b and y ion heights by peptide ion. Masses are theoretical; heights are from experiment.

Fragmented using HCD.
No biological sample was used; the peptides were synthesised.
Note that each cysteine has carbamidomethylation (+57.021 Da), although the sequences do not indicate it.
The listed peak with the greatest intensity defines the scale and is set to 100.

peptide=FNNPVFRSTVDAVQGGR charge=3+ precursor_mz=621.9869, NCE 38
175.12 = 18 y1,
232.14 = 1 y2,
262.12 = 42 b2,
289.16 = 19 y3,
376.16 = 6 b3,
417.22 = 30 y4,
451.74 = 2 y9^2,
516.29 = 13 y5,
573.30 = 9 y11^2,
587.33 = 62 y6,
646.84 = 21 y12^2,
696.37 = 14 y13^2,
702.35 = 28 y7,
744.90 = 100 y14^2,
801.42 = 11 y8,
801.92 = 36 y15^2,
858.94 = 12 y16^2,
902.47 = 31 y9,
989.50 = 16 y10,
1277.63 = 2 b11

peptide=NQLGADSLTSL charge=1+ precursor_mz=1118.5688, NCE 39
219.13 = 3 y2,
243.11 = 100 b2,
356.19 = 32 b3,
413.21 = 9 b4,
484.25 = 2 b5,
686.31 = 2 b7

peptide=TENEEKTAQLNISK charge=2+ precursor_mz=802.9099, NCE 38
147.11 = 32 y1,
231.10 = 65 b2,
234.14 = 100 y2,
345.14 = 29 b3,
347.23 = 24 y3,
461.27 = 28 y4,
474.18 = 19 b4,
501.80 = 4 y9^2,
516.24 = 4 b9^2,
574.36 = 18 y5,
603.23 = 9 b5,
687.86 = 3 y12^2,
702.41 = 9 y6,
731.32 = 9 b6,
773.45 = 19 y7,
832.37 = 16 b7,
874.50 = 31 y8,
903.41 = 10 b8,
1002.59 = 17 y9,
1031.46 = 18 b9,
1131.64 = 11 y10,
1144.55 = 7 b10,
1258.59 = 9 b11,
1260.68 = 3 y11

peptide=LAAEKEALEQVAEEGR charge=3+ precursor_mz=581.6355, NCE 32
175.12 = 3 y1,
185.13 = 27 b2,
232.14 = 15 y2,
256.17 = 4 b3,
281.14 = 2 y5^2,
330.67 = 1 y6^2,
361.18 = 19 y3,
385.21 = 3 b4,
413.74 = 1 b8^2,
459.22 = 1 y8^2,
478.26 = 5 b9^2,
490.23 = 28 y4,
513.30 = 2 b5,
542.29 = 6 b10^2,
561.26 = 100 y5,
591.82 = 1 b11^2,
642.35 = 9 b6,
660.33 = 43 y6,
679.85 = 7 y12^2,
713.38 = 13 b7,
744.37 = 3 y13^2,
779.89 = 13 y14^2,
788.39 = 23 y7,
815.41 = 9 y15^2,
826.47 = 12 b8,
917.43 = 12 y8,
955.51 = 13 b9,
1030.52 = 6 y9,
1083.57 = 11 b10,
1101.55 = 7 y10,
1230.60 = 5 y11,
1358.69 = 1 y12

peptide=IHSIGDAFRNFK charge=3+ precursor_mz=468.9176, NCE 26
147.11 = 4 y1,
251.15 = 35 b2,
294.18 = 1 y2,
312.16 = 1 b6^2,
338.18 = 4 b3,
356.20 = 1 y5^2,
391.72 = 22 y6^2,
408.22 = 1 y3,
449.23 = 1 y7^2,
477.74 = 10 y8^2,
499.26 = 1 b9^2,
534.29 = 10 y9^2,
556.29 = 2 b10^2,
564.33 = 1 y4,
577.80 = 100 y10^2,
623.31 = 4 b6,
629.82 = 3 b11^2,
646.33 = 18 y11^2,
711.39 = 3 y5,
782.43 = 4 y6,
897.46 = 1 y7,
954.48 = 13 y8,
1067.56 = 1 y9,
1154.60 = 1 y10

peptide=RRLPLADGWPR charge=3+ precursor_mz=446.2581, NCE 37
136.59 = 1 y2^2,
157.11 = 21 b2^2,
175.12 = 23 y1,
213.65 = 3 b3^2,
262.18 = 3 b4^2,
272.17 = 28 y2,
313.21 = 4 b2,
318.72 = 6 b5^2,
354.24 = 5 b6^2,
411.75 = 56 b7^2,
440.26 = 30 b8^2,
456.24 = 1 y8^2,
458.25 = 6 y3,
515.27 = 100 y4,
523.35 = 1 b4,
533.30 = 10 b9^2,
581.83 = 1 b10^2,
590.83 = 8 y10^2,
630.30 = 37 y5,
636.43 = 3 b5,
701.34 = 46 y6,
707.47 = 1 b6,
814.42 = 11 y7,
822.49 = 2 b7,
879.52 = 8 b8,
911.47 = 12 y8,
1024.56 = 3 y9

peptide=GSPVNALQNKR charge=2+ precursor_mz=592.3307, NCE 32
145.06 = 2 b2,
175.12 = 6 y1,
242.11 = 5 b3,
303.21 = 2 y2,
341.18 = 3 b4,
365.22 = 1 y6^2,
417.26 = 5 y3,
422.24 = 13 y7^2,
455.22 = 1 b5,
471.78 = 5 y8^2,
520.30 = 100 y9^2,
526.26 = 3 b6,
545.32 = 13 y4,
563.82 = 5 y10^2,
639.35 = 1 b7,
658.40 = 19 y5,
729.44 = 21 y6,
843.48 = 58 y7,
942.55 = 13 y8,
1039.60 = 7 y9

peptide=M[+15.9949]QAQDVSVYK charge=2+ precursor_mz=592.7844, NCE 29
147.11 = 23 y1,
276.10 = 51 b2,
310.18 = 52 y2,
347.14 = 28 b3,
409.24 = 10 y3,
475.20 = 4 b4,
496.28 = 35 y4,
590.22 = 7 b5,
595.34 = 27 y5,
689.29 = 5 b6,
710.37 = 32 y6,
776.32 = 4 b7,
838.43 = 52 y7,
875.39 = 1 b8,
909.47 = 100 y8,
1037.53 = 9 y9

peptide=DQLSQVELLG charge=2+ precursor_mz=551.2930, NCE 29
189.12 = 100 y2,
244.09 = 48 b2,
302.21 = 7 y3,
357.18 = 31 b3,
444.21 = 15 b4,
572.27 = 12 b5,
671.34 = 35 b6,
800.38 = 89 b7,
913.46 = 51 b8

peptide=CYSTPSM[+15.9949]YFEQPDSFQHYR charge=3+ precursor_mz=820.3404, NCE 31
175.12 = 17 y1,
324.10 = 24 b2,
338.18 = 9 y2,
411.13 = 11 b3,
475.24 = 11 y3,
525.24 = 13 y8^2,
603.30 = 15 y4,
837.40 = 22 y6,
925.89 = 7 y14^2,
952.43 = 15 y7,
974.42 = 25 y15^2,
1049.48 = 100 y8,
1177.54 = 20 y9,
1306.58 = 19 y10,
1453.65 = 10 y11

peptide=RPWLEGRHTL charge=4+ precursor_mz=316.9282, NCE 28
132.10 = 16 y1,
195.12 = 46 y5^3,
233.15 = 17 y2,
254.16 = 100 b2,
356.69 = 29 y6^2,
413.23 = 28 y7^2,
440.24 = 26 b3,
583.33 = 41 y5,
712.37 = 60 y6,
825.46 = 10 y7

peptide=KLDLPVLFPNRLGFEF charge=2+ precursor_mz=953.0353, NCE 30
166.09 = 3 y1,
242.19 = 13 b2,
295.13 = 2 y2,
357.21 = 45 b3,
470.30 = 92 b4,
567.35 = 7 b5,
647.39 = 2 b11^2,
666.42 = 24 b6,
703.93 = 5 b12^2,
718.39 = 11 y12^2,
732.44 = 4 b13^2,
768.40 = 3 y6,
774.93 = 8 y13^2,
779.50 = 34 b7,
805.97 = 8 b14^2,
832.45 = 2 y14^2,
870.50 = 26 b15^2,
882.45 = 3 y7,
926.57 = 37 b8,
979.50 = 100 y8,
1126.57 = 60 y9,
1137.67 = 2 b10,
1239.65 = 32 y10,
1338.72 = 11 y11,
1435.77 = 90 y12,
1548.86 = 2 y13